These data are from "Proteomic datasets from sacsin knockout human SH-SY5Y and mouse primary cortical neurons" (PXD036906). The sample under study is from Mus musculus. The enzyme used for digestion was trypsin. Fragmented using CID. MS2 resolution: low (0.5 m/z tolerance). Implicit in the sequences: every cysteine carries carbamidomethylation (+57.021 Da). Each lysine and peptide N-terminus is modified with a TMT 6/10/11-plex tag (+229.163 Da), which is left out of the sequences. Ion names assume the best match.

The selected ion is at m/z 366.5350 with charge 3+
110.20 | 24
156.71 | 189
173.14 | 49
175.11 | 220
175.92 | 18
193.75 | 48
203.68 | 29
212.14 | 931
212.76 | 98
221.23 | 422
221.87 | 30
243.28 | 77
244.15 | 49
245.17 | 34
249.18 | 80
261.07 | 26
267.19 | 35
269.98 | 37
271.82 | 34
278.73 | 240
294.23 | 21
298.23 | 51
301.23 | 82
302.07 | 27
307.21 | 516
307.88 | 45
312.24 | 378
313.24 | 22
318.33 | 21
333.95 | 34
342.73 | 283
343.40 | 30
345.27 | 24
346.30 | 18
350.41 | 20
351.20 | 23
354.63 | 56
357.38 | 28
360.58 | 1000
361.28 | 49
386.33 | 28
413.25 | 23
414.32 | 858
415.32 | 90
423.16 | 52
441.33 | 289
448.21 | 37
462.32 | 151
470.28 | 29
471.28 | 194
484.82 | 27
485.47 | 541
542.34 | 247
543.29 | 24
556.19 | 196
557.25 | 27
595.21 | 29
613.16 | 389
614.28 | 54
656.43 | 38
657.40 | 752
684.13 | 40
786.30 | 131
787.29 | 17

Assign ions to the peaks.
p-H2O(3+): 360.58
b2: 414.32
b5: 657.40
b3: 485.47
y5(2+): 307.21
y3(2+): 221.23
y5: 613.16
y2: 312.24
y3: 441.33
y6(2+): 342.73
b4: 542.34
y4(2+): 278.73
y1: 175.11
y4: 556.19
y2(2+): 156.71
b7(2+): 462.32
b6: 786.30
b2 M+1: 415.32
b1: 301.23
y5 M+1: 614.28
b4(2+): 271.82
a2: 386.33
y4 M+1: 557.25
imm(H): 110.20
b4 M+1: 543.29
y2-H2O: 294.23
b6 M+1: 787.29

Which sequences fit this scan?
AIAGDEHR
Reliability: near certain, 99%
Other candidates: none

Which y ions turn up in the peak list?
y1, y2, y3, y4, y5 and y6.

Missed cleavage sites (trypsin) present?
Missed sites: 0.

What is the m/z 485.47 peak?
That peak, m/z 485.47, is b3: the first 3 residues (AIA), charge 1+.

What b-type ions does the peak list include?
b1, b2, b3, b4, b5, b6 and b7.